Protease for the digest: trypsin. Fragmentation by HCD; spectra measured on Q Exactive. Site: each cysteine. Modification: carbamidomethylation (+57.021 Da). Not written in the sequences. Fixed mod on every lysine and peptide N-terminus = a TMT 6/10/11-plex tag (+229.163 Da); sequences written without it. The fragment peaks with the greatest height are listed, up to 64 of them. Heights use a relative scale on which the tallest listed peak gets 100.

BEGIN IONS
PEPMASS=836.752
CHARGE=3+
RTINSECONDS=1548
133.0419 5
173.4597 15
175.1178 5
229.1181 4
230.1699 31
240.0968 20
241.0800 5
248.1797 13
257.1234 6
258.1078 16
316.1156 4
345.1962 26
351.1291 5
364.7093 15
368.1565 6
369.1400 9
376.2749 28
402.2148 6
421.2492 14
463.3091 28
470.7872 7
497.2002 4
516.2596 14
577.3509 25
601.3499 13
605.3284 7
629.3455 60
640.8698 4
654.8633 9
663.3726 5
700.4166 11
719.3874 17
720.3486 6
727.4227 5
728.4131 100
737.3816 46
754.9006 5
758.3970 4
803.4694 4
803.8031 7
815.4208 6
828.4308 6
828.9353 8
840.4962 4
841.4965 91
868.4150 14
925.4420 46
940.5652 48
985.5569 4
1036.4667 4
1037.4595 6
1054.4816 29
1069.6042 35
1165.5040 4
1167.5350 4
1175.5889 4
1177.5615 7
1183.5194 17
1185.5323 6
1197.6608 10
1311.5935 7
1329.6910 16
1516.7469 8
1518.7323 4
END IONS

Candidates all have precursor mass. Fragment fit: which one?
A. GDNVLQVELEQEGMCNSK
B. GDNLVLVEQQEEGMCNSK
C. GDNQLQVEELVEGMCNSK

B: GDNLVLVEQQEEGMCNSK.

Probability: 0.99
Labelled peaks:
133.0419 → imm. C(cam)
229.1181 → internal VE
230.1699 → cleaved tag
240.0968 → internal EQ-H2O
257.1234 → internal QQ
258.1078 → internal EQ
316.1156 → internal EEG
376.2749 → y1
402.2148 → b2
463.3091 → y2
516.2596 → b3
577.3509 → y3
601.3499 → a4
629.3455 → b4
700.4166 → a5
720.3486 → y4-NH3
728.4131 → b5
737.3816 → y4
841.4965 → b6
868.4150 → y5
925.4420 → y6
940.5652 → b7
1036.4667 → y7-H2O
1037.4595 → y7-NH3
1054.4816 → y7
1069.6042 → b8
1165.5040 → y8-H2O
1183.5194 → y8
1197.6608 → b9
1311.5935 → y9